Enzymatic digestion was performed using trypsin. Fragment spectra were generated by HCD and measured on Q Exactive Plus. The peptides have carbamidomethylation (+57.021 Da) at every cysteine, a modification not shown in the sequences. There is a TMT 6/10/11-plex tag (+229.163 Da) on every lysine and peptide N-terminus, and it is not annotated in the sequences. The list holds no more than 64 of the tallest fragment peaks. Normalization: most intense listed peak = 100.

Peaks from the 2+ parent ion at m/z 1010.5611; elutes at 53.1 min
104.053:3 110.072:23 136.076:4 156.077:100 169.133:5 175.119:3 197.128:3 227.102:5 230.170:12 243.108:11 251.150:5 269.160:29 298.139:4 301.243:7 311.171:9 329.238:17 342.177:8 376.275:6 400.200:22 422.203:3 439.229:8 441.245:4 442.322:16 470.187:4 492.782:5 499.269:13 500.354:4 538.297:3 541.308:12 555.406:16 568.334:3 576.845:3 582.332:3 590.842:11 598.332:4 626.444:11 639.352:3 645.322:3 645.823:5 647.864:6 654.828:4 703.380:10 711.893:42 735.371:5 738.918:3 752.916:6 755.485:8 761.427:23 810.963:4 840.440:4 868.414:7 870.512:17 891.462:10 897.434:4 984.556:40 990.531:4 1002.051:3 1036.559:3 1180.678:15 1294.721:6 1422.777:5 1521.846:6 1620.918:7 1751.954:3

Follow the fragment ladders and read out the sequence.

Precursor m/z = 1010.5611, charge = 2+, neutral mass = 2019.108 Da.

Stepping through the y ions from the C-terminus, beginning from water plus a proton (19.018):
y1 156.077: +137.059 = H
y2 269.160: +113.083 = L/I
y3 400.200: +131.040 = M
y4 499.269: +99.069 = V
y5 598.332: +99.063 = V
y7 840.440: +242.108 = maybe E + L/I, or N + Q; order not shown
y9 1036.559: +196.119 = maybe P + V; order not shown
Delta (MH+ - last y): 983.56 = an unread stretch

b series | from N-terminus | start H+ (1.007):
b1 329.238: +328.231 = V with the terminal +229.16
b2 442.322: +113.084 = L/I
b3 555.406: +113.084 = L/I
b4 626.444: +71.038 = A
b5 755.485: +129.041 = E
b6 870.512: +115.027 = D
b7 984.556: +114.044 = N
b9 1180.678: +196.122 = maybe P + V; order not shown
b10 1294.721: +114.043 = N
b11 1422.777: +128.056 = Q
b12 1521.846: +99.069 = V
b13 1620.918: +99.072 = V
b14 1751.954: +131.036 = M
From the last b ion up to MH+ less water: 250.15 = maybe H + L/I; order not shown

These steps get as far as VLLAEDN[196.122 Da]NQVVMLH, leaving the gaps open. I and L are not distinguished.

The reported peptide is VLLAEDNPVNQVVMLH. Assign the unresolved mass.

Gap 196.122 -> PV (196.121)
Total: 2019.103 Da calculated, 2019.108 Da from the precursor.

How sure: confident
Peak assignments:
y1: 156.077
y2: 269.160
y3: 400.200
y4: 499.269
y5: 598.332
y7: 840.440
y9: 1036.559
b1: 329.238
b2: 442.322
b3: 555.406
b4: 626.444
b5: 755.485
b6: 870.512
b7: 984.556
b9: 1180.678
b10: 1294.721
b11: 1422.777
b12: 1521.846
b13: 1620.918
b14: 1751.954
y2-H2O: 251.150
a1: 301.243
p-NH3++: 1002.051
int PV-CO: 169.133
int PV: 197.128
int NQ: 243.108
int NPV: 311.171
int VNQ: 342.177
int PVNQ: 439.229
int VNQV: 441.245
int PVNQV: 538.297
immonium M: 104.053
immonium H: 110.072
tag ion: 230.170